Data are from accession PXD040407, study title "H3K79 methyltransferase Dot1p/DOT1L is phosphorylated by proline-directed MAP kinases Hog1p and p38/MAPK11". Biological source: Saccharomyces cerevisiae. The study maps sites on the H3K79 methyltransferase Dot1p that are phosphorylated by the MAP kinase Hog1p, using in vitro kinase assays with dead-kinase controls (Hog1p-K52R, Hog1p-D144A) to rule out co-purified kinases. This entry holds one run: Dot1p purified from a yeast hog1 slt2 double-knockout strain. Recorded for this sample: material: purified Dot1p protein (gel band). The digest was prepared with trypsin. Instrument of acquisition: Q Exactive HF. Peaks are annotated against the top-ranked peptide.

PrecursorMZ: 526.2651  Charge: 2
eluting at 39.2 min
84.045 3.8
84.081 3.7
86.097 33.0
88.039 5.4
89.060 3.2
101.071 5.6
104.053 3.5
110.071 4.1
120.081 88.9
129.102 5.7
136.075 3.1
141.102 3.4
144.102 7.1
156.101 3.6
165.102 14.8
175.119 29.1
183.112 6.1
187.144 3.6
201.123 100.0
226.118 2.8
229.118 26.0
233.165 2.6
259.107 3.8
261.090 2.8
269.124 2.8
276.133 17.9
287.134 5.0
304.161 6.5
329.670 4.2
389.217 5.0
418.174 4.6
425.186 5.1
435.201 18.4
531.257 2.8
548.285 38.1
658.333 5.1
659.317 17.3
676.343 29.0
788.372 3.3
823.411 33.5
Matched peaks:
* 175.119 = y1+ +R
* 304.161 = y2+ +E
* 435.201 = y3+ +M
* 548.285 = y4+ +L
* 676.343 = y5+ +Q
* 823.411 = y6+ +F
* 229.118 = b2+ +DL
* 287.134 = y2-NH3+
* 418.174 = y3-NH3+
* 531.257 = y4-NH3+
* 658.333 = y5-H2O+
* 659.317 = y5-NH3+
* 329.670 = y5-H2O++
* 88.039 = a1+
* 201.123 = a2+
* 261.090 = internal-ME
* 276.133 = internal-FQ
* 389.217 = internal-LFQ
* 84.045 = Imm-E-H2O
* 86.097 = Imm-L/I
* 101.071 = Imm-Q
* 104.053 = Imm-M
* 120.081 = Imm-F
Top candidate: DLFQLMER
Est. probability: 0.99
Close rivals: none
Chemical formula: C46H74N12O14S | Error: -1.1 ppm | Share of listed intensity explained: 86% | Bonds covered: 6 of 7 | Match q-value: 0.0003 | Protein: Serine/threonine-protein kinase PTK2/STK2 (PTK2, P47116) | Residues: 347-354 | Taxon: Saccharomyces cerevisiae | Order not shown by the fragments: D1-L2